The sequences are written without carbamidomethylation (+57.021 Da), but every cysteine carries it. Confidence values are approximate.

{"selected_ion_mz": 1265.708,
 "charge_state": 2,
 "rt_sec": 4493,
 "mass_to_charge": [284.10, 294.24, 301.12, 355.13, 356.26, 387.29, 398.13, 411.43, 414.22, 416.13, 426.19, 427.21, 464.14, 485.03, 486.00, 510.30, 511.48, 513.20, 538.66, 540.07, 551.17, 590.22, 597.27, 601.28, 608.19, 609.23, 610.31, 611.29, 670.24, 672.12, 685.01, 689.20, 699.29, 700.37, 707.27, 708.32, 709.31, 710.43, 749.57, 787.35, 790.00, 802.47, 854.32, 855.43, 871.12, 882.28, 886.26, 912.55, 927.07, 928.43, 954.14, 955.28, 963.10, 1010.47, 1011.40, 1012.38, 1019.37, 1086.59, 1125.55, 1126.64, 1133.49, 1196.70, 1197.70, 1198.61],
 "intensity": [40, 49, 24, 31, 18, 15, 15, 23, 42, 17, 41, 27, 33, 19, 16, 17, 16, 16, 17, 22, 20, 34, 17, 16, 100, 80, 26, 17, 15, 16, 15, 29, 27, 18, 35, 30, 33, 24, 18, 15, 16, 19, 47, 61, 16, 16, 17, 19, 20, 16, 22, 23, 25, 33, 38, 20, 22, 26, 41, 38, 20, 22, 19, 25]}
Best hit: LPFGGGSGGGVSITPIAFLIVGSTGIR
Match confidence: 90%
Lower-ranked matches: none in contention
Modifications: none | Theoretical neutral mass: 2529.3955 Da | Matched intensity: 12% | Backbone bonds with an ion: 7 of 26 | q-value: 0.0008 | Protein match: Uncharacterized spore protein YtfJ (ytfJ, O34806) | Order not fixed by the main ion series: L1-G10, S12-I13, T14-I16, A17-L19, G22-R27
Interpreted peaks: 590.22: y6, 689.20: y7 +V, 802.47: y8 +I, 1133.49: y11 +AFL, 787.35: b10, 886.26: b11 +V, 1086.59: b13 +SI, 955.28: b12-H2O, 387.29: a4

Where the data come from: The biological source of the sample is Bacillus subtilis subsp. subtilis NCIB 3610 = ATCC 6051 = DSM 10. The sample: strain: NCIB 3610; material: pellicle biofilm cells; time: 32 h. Protein cleavage by trypsin. Fragmentation used: HCD. Expect fragment mass errors of up to 0.5 m/z.